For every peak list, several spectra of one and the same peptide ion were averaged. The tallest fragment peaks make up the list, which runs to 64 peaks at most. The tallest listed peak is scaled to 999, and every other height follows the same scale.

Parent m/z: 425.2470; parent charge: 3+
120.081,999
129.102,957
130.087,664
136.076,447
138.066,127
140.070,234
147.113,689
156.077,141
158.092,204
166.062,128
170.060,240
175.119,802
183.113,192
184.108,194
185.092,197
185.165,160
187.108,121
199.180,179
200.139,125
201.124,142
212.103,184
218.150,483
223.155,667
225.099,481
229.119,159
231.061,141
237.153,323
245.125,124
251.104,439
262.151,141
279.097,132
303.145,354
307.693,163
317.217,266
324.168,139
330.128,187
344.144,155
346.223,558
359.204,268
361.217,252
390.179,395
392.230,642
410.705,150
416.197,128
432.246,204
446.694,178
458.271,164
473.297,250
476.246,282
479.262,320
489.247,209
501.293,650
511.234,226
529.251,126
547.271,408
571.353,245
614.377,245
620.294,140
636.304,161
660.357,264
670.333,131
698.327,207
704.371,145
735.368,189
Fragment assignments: 147.113 y1, 218.150 y2, 317.217 y3, 432.246 y4, 547.271 y5, 660.357 y6, 501.293 b4, 614.377 b5, 307.693 b5(2+), 479.262 b8(2+), 129.102 y1-H2O, 130.087 y1-NH3, 200.139 y2-H2O, 201.124 y2-NH3, 346.223 b3-H2O, 223.155 a2, 473.297 a4, 330.128 internal N[Deamidated]DV, 344.144 internal IN[Deamidated]D
Candidate peptides:
1. HIIHLIN[Deamidated]DVAK [very strong]
Formula: C58H96N16O16 | Theoretical neutral mass: 1272.7190 Da | Intensity explained: 40% | Stretches of unproven order: H1-H4

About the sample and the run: Derived from Escherichia coli. Note that fragmentation was by HCD.